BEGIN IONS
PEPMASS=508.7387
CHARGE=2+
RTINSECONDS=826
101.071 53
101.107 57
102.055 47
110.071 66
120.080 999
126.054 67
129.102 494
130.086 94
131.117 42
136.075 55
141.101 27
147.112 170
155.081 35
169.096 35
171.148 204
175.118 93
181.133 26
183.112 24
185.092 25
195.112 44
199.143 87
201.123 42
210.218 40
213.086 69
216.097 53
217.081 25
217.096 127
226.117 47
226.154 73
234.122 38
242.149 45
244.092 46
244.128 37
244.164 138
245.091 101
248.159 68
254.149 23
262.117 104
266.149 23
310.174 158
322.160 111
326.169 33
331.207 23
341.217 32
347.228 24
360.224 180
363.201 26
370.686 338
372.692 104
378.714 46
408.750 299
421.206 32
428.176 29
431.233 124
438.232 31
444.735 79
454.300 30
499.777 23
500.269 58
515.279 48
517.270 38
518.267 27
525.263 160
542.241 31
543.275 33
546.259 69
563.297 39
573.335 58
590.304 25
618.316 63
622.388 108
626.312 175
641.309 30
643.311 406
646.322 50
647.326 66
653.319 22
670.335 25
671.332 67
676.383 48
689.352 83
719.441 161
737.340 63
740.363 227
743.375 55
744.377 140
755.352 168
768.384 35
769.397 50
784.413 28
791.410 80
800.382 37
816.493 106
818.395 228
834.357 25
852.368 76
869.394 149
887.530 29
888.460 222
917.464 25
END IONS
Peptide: FNETSQYK [0.99]
Calculated monoisotopic mass: 1015.4611 Da
Precursor mass error: +1.7 ppm
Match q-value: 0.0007
Protein match: Leucine zipper transcription factor-like protein 1 (LOC116298142, A0A6P8IBW7)
Residues whose order the peaks leave open: none
Peak identities:
imm. Q: 101.07
imm. K: 101.11
imm. E: 102.06
imm. F: 120.08
y1-H2O: 129.10
y1-NH3: 130.09
imm. Y: 136.08
y1: 147.11
a2: 234.12
b2-NH3: 245.09
b2: 262.12
y2: 310.17
y3-NH3: 421.21
y3: 438.23
y4: 525.26
y5: 626.31
y6-H2O: 737.34
y6: 755.35
y7-NH3: 852.37
y7: 869.39
Probable second peptide in the scan: KAPPPAPLPK, charge 2, m/z 508.32; its peaks: y2 244.16, y4 454.30, y6 622.39, y7 719.44, y8 816.49, y9 887.53

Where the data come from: The material is from Actinia fragacea. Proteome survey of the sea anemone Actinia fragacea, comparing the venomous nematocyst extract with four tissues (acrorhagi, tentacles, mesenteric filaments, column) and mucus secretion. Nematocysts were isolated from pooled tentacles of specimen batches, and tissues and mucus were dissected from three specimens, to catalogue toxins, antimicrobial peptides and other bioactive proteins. Protease: trypsin. The instrument was Q Exactive HF.